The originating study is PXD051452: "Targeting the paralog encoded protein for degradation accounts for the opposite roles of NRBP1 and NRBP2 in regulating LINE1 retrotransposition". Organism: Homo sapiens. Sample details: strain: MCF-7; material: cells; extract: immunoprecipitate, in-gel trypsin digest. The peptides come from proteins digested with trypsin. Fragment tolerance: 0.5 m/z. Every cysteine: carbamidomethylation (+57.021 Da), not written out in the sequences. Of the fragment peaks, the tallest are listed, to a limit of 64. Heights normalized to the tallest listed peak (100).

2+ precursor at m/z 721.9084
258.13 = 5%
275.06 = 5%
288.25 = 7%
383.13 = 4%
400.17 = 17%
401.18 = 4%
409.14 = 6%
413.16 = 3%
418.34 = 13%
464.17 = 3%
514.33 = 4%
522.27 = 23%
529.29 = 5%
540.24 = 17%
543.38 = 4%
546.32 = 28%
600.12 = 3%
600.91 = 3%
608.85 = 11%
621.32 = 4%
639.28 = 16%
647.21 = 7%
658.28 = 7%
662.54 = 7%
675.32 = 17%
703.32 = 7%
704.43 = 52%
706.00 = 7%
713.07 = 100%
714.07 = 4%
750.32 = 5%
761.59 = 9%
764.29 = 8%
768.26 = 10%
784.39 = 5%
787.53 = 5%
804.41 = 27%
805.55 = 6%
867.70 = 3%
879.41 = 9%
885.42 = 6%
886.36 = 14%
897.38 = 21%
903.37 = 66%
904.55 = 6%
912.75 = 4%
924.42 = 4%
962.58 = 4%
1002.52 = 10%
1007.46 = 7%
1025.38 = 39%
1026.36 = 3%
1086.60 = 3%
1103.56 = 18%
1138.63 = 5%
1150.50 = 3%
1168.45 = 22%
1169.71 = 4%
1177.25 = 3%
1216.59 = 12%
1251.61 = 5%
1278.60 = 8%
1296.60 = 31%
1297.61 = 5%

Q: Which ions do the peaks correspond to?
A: {"713.07": "precursor-H2O++", "903.37": "y7", "1025.38": "b9", "1296.60": "b11", "546.32": "y4", "804.41": "y6", "522.27": "b5-H2O", "1168.45": "b10", "897.38": "b8", "1103.56": "y9", "540.24": "b5", "675.32": "y5", "400.17": "y3-H2O", "639.28": "b6", "886.36": "y7-NH3", "418.34": "y3", "1216.59": "y10", "608.85": "y10++", "768.26": "b7", "1002.52": "y8", "879.41": "b8-H2O", "1278.60": "b11-H2O", "1007.46": "b9-H2O", "658.28": "y5-NH3", "805.55": "y6 isotope", "904.55": "y7 isotope", "885.42": "y7-H2O", "258.13": "y2-NH3", "275.06": "y2", "750.32": "b7-H2O", "1297.61": "b11 isotope", "529.29": "y4-NH3", "621.32": "b6-H2O", "1086.60": "y9-NH3", "1150.50": "b10-H2O", "1026.36": "b9 isotope", "413.16": "a4"}

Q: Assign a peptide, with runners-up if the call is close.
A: IIITVVEEQE[Methyl]QK
Posterior probability: 0.90

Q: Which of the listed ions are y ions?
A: y2, y3, y4, y5, y6, y7, y8, y9 and y10.

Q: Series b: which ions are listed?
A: b5, b6, b7, b8, b9, b10 and b11.